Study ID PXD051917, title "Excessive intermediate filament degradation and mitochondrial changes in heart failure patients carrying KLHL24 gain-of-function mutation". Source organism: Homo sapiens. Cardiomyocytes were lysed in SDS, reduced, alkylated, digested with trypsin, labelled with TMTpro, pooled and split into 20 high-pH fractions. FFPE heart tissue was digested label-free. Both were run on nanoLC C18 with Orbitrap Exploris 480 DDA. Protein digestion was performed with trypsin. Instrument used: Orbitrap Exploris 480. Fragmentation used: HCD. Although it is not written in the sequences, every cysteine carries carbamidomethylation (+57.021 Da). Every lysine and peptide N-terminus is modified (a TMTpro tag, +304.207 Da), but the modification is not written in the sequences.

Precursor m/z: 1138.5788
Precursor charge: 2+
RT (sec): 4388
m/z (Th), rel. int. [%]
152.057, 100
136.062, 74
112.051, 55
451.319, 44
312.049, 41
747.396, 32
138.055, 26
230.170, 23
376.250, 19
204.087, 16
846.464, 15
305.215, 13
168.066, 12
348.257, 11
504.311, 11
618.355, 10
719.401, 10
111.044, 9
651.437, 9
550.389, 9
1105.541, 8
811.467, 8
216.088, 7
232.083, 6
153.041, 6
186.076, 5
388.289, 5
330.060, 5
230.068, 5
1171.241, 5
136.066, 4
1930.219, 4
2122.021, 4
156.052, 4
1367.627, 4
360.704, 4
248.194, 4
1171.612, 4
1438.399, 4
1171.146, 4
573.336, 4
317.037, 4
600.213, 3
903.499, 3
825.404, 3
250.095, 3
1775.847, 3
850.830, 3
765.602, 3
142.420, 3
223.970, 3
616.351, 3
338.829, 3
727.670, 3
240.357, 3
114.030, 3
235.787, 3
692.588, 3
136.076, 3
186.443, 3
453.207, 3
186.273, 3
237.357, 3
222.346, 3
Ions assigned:
| m/z | ion |
|---|---|
| 451.319 | y1 +K |
| 550.389 | y2 +V |
| 651.437 | y3 +T |
| 811.467 | y4 +C |
| 1171.612 | y7 +TCV |
| 376.250 | b1 +A |
| 504.311 | b2 +Q |
| 618.355 | b3 +N |
| 747.396 | b4 +E |
| 846.464 | b5 +V |
| 1105.541 | b8 +GSD |
| 348.257 | a1 |
| 719.401 | a4 |
| 305.215 | tag ion |
Sequences that fit:
1. AQNEVGSDTCVCTVK	99%
Modified residues: only the fixed ones; Theoretical neutral mass: 2275.1434 Da; Share of listed intensity explained: 28%; Backbone bonds with an ion: 10 of 14; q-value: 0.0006; Species: Homo sapiens; Precursor neutral mass: 2275.143 Da